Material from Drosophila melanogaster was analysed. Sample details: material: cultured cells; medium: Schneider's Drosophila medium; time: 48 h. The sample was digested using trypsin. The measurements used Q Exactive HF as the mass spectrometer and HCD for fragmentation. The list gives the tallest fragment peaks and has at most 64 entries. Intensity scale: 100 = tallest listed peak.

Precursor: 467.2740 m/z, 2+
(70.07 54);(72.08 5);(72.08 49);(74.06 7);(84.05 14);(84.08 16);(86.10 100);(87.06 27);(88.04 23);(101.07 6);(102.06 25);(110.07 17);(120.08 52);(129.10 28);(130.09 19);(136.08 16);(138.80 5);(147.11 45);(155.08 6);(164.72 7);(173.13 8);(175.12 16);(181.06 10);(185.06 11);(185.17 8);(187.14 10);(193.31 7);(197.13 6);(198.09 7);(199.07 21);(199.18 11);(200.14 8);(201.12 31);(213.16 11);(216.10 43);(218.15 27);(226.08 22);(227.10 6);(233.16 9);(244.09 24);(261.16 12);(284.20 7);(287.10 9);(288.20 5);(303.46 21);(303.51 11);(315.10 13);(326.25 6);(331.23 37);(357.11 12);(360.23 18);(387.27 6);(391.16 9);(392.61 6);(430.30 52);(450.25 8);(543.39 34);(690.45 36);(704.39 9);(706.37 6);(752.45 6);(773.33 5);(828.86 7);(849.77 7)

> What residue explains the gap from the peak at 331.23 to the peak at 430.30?
The spacing comes out at 99.07. That corresponds to valine (V), residue mass 99.07.

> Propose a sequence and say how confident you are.
NEFIVLAK (confident, 99%)

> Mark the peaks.
y1 (147.11), y2 (218.15), y3 (331.23), y4 (430.30), y5 (543.39), y6 (690.45), b2 (244.09), b3 (391.16), y1-H2O (129.10), y1-NH3 (130.09), y2-H2O (200.14), y2-NH3 (201.12), b2-H2O (226.08), a1 (87.06), a2 (216.10), int(IV-CO) (185.17), int(IV) (213.16), int(FI-CO) (233.16), int(FI) (261.16), int(VLA) (284.20), int(IVL) (326.25), int(FIV) (360.23), Imm-V (72.08), Imm-E-H2O (84.05), Imm-K-NH3 (84.08), Imm-L/I (86.10), Imm-E (102.06), Imm-F (120.08)

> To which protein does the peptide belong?
Rhea, isoform B (rhea, Q9VSL8), residues 1533 to 1540 (not unique: other genes encoding it, 1).